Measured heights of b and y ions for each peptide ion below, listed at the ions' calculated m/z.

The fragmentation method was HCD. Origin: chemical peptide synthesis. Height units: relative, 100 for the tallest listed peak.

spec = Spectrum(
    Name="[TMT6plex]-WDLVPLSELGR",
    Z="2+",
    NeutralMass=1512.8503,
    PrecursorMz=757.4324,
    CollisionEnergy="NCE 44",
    mass_to_charge=np.array([1339.746, 1169.640, 1098.615, 1040.598, 983.588, 953.566, 870.504, 840.482, 771.436, 743.429, 674.383, 644.361, 561.299, 531.276, 474.267, 416.250, 345.224, 232.140, 175.119]),
    abundance=np.array([2, 1, 8, 1, 25, 3, 7, 2, 33, 47, 2, 53, 7, 100, 4, 16, 35, 9, 34]),
    assignment=["b10", "b8", "y10", "b7", "y9", "b6", "y8", "b5", "y7", "b4", "y6", "b3", "y5", "b2", "y4", "b1", "y3", "y2", "y1"]
)

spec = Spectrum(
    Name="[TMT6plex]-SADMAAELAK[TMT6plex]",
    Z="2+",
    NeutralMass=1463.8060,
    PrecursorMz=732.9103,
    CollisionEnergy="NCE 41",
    mass_to_charge=np.array([1089.545, 1077.581, 1018.508, 962.554, 905.424, 831.514, 776.381, 760.477, 705.344, 689.440, 634.307, 560.397, 503.266, 447.313, 388.239, 376.276, 317.202]),
    abundance=np.array([7, 4, 14, 12, 44, 11, 28, 11, 35, 12, 34, 21, 100, 31, 16, 43, 28]),
    assignment=["b9", "y8", "b8", "y7", "b7", "y6", "b6", "y5", "b5", "y4", "b4", "y3", "b3", "y2", "b2", "y1", "b1"]
)

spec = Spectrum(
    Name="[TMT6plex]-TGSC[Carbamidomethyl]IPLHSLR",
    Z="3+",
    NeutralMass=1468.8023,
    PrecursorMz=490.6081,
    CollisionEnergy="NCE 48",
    mass_to_charge=np.array([748.386, 722.431, 635.302, 625.378, 512.294, 475.271, 388.239, 375.235, 331.218, 288.203, 256.651, 175.119]),
    abundance=np.array([7, 38, 62, 15, 38, 100, 65, 34, 29, 11, 15, 51]),
    assignment=["b5", "y6", "b4", "y5", "y4", "b3", "b2", "y3", "b1", "y2", "y4^2", "y1"]
)

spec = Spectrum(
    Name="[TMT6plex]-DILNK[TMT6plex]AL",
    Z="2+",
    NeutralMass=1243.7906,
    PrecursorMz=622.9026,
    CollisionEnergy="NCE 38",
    mass_to_charge=np.array([900.608, 787.524, 685.408, 674.440, 571.365, 560.397, 557.355, 521.837, 458.281, 345.197, 203.139, 132.102]),
    abundance=np.array([27, 39, 24, 38, 42, 22, 67, 62, 53, 100, 3, 4]),
    assignment=["y6", "y5", "b4", "y4", "b3", "y3", "b6^2", "b5^2", "b2", "b1", "y2", "y1"]
)

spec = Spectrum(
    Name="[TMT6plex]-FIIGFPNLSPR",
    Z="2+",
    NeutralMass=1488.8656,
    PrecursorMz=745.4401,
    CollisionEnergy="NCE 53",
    mass_to_charge=np.array([887.473, 807.497, 683.383, 660.428, 603.407, 490.323, 472.288, 377.239, 359.204, 272.172, 175.119]),
    abundance=np.array([1, 5, 3, 28, 13, 41, 3, 100, 3, 26, 33]),
    assignment=["y8", "b5", "y6", "b4", "b3", "b2", "y4", "b1", "y3", "y2", "y1"]
)

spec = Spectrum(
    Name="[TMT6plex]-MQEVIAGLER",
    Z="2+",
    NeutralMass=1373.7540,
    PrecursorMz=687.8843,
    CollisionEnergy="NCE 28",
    mass_to_charge=np.array([1200.650, 1071.607, 1014.558, 958.523, 901.501, 886.499, 830.464, 757.457, 717.380, 658.388, 618.312, 545.304, 489.269, 474.267, 361.211, 304.162, 175.119]),
    abundance=np.array([43, 14, 30, 27, 25, 15, 42, 26, 40, 14, 29, 19, 23, 11, 49, 6, 100]),
    assignment=["b9", "b8", "y9", "b7", "b6", "y8", "b5", "y7", "b4", "y6", "b3", "y5", "b2", "y4", "b1", "y2", "y1"]
)

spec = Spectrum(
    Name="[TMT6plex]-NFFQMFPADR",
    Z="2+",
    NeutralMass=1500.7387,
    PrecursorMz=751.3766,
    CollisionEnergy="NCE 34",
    mass_to_charge=np.array([1327.634, 1212.607, 1158.540, 1044.517, 1011.472, 897.449, 864.403, 766.409, 736.345, 638.350, 605.304, 491.282, 458.236, 361.183, 344.213, 290.146, 175.119]),
    abundance=np.array([22, 2, 16, 37, 18, 46, 13, 52, 13, 22, 12, 28, 28, 2, 38, 4, 100]),
    assignment=["b9", "b8", "y9", "b6", "y8", "b5", "y7", "b4", "y6", "b3", "y5", "b2", "y4", "y3", "b1", "y2", "y1"]
)

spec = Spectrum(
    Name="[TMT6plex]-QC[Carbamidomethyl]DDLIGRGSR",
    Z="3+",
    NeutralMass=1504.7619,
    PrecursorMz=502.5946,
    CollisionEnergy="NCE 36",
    mass_to_charge=np.array([1148.548, 974.481, 873.490, 861.397, 758.463, 748.313, 645.379, 633.286, 622.816, 594.306, 574.777, 532.295, 518.259, 494.762, 475.274, 437.249, 379.735, 358.229, 323.193, 319.172, 266.651, 262.151, 175.119]),
    abundance=np.array([1, 2, 2, 24, 3, 83, 2, 26, 1, 3, 9, 4, 6, 3, 1, 44, 100, 12, 6, 9, 4, 2, 19]),
    assignment=["y10", "b6", "y8", "b5", "y7", "b4", "y6", "b3", "b9^2", "b8^2", "y10^2", "y5", "b2", "y9^2", "y4", "y8^2", "y7^2", "b1", "y6^2", "y3", "y5^2", "y2", "y1"]
)

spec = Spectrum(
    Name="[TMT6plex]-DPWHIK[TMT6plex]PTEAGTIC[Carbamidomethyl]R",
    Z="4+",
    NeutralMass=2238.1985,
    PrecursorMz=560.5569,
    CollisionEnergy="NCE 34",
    mass_to_charge=np.array([1004.483, 907.430, 878.472, 806.446, 781.940, 765.388, 737.916, 681.374, 677.340, 632.344, 628.329, 618.369, 606.303, 599.993, 597.998, 564.315, 549.281, 545.308, 537.966, 521.629, 502.745, 492.280, 478.615, 448.234, 442.250, 439.740, 412.582, 383.198, 345.197, 335.150, 175.119]),
    abundance=np.array([30, 5, 1, 10, 1, 8, 36, 62, 15, 7, 35, 28, 14, 2, 2, 2, 4, 5, 9, 7, 9, 1, 2, 5, 11, 11, 56, 77, 100, 5, 8]),
    assignment=["y9", "y8", "b5", "y12^2", "b9^2", "b4", "y11^2", "y10^2", "y6", "y14^3", "b3", "b6^2", "y5", "y13^3", "b12^3", "b11^3", "y4", "b10^3", "y12^3", "b9^3", "y9^2", "y11^3", "b8^3", "y3", "b2", "b5^2", "b6^3", "b4^2", "b1", "y2", "y1"]
)